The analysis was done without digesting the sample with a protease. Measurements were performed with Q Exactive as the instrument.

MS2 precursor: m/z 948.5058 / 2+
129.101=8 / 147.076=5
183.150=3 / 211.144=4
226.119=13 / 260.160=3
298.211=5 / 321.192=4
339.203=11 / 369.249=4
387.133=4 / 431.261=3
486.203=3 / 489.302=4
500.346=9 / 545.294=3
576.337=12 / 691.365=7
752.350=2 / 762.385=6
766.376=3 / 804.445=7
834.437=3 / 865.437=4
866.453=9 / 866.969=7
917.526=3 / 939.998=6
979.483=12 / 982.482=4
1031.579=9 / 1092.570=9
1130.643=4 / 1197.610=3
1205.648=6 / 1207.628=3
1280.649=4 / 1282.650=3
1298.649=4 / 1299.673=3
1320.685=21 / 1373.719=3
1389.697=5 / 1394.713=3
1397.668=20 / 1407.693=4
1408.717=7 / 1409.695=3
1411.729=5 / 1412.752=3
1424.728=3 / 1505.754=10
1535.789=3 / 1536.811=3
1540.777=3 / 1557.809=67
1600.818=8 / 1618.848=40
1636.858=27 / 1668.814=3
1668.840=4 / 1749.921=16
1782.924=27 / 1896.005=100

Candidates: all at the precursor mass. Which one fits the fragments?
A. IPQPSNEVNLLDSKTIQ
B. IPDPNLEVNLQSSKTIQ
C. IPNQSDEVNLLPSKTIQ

Answer: A
Matches among the b and y ions: 24 for A, 11 for B and 11 for C.

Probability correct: 99%
Peak identities:
| m/z | ion |
|---|---|
| 147.076 | y1 |
| 183.150 | a2 |
| 211.144 | b2 |
| 226.119 | int PQ |
| 260.160 | y2 |
| 321.192 | b3-18 |
| 339.203 | b3 |
| 489.302 | y4 |
| 576.337 | y5 |
| 691.365 | y6 |
| 766.376 | b7 |
| 804.445 | y7 |
| 834.437 | y15-18(2+) |
| 865.437 | b8 |
| 866.453 | b16-18(2+) |
| 866.969 | b16-17(2+) |
| 917.526 | y8 |
| 939.998 | prec-17(2+) |
| 979.483 | b9 |
| 1031.579 | y9 |
| 1092.570 | b10 |
| 1130.643 | y10 |
| 1205.648 | b11 |
| 1320.685 | b12 |
| 1373.719 | y12 |
| 1389.697 | b13-18 |
| 1407.693 | b13 |
| 1535.789 | b14 |
| 1540.777 | y14-17 |
| 1557.809 | y14 |
| 1618.848 | b15-18 |
| 1636.858 | b15 |
| 1668.840 | y15-17 |
| 1749.921 | b16 |
| 1782.924 | y16 |
| 1896.005 | prec |